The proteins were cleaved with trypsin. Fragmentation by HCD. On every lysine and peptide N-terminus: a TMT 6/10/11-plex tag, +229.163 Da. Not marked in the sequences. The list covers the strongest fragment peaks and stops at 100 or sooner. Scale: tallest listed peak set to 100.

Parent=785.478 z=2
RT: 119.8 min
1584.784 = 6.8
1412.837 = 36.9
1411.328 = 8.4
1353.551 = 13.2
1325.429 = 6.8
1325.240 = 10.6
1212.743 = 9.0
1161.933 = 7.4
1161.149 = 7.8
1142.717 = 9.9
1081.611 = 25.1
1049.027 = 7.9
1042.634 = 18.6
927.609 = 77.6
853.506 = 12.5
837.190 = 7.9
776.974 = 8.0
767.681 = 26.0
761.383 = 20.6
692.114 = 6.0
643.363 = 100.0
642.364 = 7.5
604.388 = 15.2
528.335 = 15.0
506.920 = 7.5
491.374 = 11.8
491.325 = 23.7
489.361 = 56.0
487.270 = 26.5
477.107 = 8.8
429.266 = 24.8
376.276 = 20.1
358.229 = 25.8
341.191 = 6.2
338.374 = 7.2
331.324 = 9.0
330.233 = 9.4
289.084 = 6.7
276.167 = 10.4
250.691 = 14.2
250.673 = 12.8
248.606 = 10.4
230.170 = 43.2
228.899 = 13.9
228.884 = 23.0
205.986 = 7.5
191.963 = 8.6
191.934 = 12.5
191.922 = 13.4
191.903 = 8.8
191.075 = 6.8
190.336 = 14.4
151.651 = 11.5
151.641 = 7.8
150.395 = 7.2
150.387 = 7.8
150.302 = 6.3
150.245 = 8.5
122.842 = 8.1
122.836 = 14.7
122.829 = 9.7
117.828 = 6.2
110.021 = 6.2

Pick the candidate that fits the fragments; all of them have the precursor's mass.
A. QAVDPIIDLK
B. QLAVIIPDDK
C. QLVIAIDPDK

A; QAVDPIIDLK. Match counts for b and y ions: 12 for A, 3 for B and 3 for C.

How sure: highly likely
Peaks accounted for: b4 at 643.363, y6 at 927.609, y2 at 489.361, tag ion at 230.170, b1 at 358.229, b8 at 1081.611, b2 at 429.266, y1 at 376.276, y7 at 1042.634, y3 at 604.388, b3 at 528.335, b6 at 853.506, a1 at 330.233, y9 at 1212.743, prec-NH3++ at 776.974